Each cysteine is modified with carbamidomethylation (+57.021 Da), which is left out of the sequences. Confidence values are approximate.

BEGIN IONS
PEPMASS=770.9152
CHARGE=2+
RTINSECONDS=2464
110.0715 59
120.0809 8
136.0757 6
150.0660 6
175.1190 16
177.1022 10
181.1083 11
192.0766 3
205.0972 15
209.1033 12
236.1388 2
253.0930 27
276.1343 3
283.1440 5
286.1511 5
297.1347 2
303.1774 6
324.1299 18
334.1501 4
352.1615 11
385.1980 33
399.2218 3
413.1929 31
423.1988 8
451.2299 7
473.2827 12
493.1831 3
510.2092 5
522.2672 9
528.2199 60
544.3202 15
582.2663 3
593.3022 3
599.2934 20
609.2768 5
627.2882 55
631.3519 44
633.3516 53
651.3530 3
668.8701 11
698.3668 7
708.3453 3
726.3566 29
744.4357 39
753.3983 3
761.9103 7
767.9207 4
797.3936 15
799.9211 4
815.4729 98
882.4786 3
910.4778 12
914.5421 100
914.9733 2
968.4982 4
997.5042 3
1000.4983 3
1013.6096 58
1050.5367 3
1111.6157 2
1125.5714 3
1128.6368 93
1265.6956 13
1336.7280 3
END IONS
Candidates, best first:
1. GFAHDVVALSAGIQR (confidence 99%)
PTMs: none
Bonds covered: 13 of 14
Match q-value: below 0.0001
Protein match: Phosphoenolpyruvate synthase (ppsA, Q0KA33)
Taxon: Cupriavidus necator
Neutral mass: 1539.816 Da
Fragment matches: 175.12: y1; 303.18: y2; 473.28: y4; 544.32: y5; 631.35: y6; 744.44: y7; 815.47: y8; 914.54: y9; 1013.61: y10; 1128.64: y11; 1265.70: y12; 633.35: y12²⁺; 1336.73: y13; 668.87: y13²⁺; 205.10: b2; 276.13: b3; 413.19: b4; 528.22: b5; 627.29: b6; 726.36: b7; 797.39: b8; 910.48: b9; 997.50: b10; 1125.57: b12; 286.15: y2-NH3; 1111.62: y11-NH3; 510.21: b5-H2O; 609.28: b6-H2O; 708.35: b7-H2O; 1050.54: b11-H2O; 177.10: a2; 385.20: a4; 599.29: a6; 698.37: a7; 882.48: a9; 761.91: p-H2O²⁺; 181.11: int AH-CO; 209.10: int AH; 253.09: int HD; 324.13: int AHD; 352.16: int HDV; 423.20: int AHDV; 451.23: int HDVV; 110.07: immonium H; 120.08: immonium F

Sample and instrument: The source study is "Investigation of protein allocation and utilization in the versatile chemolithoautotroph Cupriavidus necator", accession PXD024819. organism=Cupriavidus necator H16. Enzymatic digestion was performed using trypsin. MS/MS on Q Exactive HF, fragmentation by HCD.